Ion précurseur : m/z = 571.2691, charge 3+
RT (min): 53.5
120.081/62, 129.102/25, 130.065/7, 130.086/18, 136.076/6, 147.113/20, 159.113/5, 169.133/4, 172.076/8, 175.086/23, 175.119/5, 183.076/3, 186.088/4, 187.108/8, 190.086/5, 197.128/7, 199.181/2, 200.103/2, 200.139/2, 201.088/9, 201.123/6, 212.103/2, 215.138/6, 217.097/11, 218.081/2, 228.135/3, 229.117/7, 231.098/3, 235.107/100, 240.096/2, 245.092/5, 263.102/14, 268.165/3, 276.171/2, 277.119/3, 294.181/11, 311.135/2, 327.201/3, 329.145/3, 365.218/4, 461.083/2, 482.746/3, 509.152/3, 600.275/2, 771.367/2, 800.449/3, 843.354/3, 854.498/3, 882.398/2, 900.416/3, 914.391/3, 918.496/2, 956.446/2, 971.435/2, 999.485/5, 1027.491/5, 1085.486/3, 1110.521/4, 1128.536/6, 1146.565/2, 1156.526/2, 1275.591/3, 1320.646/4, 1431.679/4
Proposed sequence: DFELQDREEANAFK
How sure: good
Modifications: none; Molecular formula: C74H110N20O27; Calculated mass: 1710.7849 Da; Share of listed intensity explained: 59%; From protein: Putative alp7A (BG04_366, A0A0B6APL8); Location: 192-205; Organism: Priestia megaterium; Observed mass: 1710.785 Da
What each peak is: 120.081 imm. F, 129.102 y1-H2O, 130.086 y1-NH3, 147.113 y1, 183.076 internal EA-H2O, 186.088 internal AN, 201.088 internal EA, 235.107 a2, 245.092 b2-H2O, 263.102 b2, 276.171 y2-H2O, 277.119 internal FE, 294.181 y2, 365.218 y3, 482.746 y8(2+), 1320.646 y11, 1431.679 y12-H2O

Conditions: The biological source of the sample is Priestia megaterium NBRC 15308 = ATCC 14581. Experimental condition: strain: NBRC 15308 (ATCC 14581). The protease used was trypsin. Spectrometer: Q Exactive.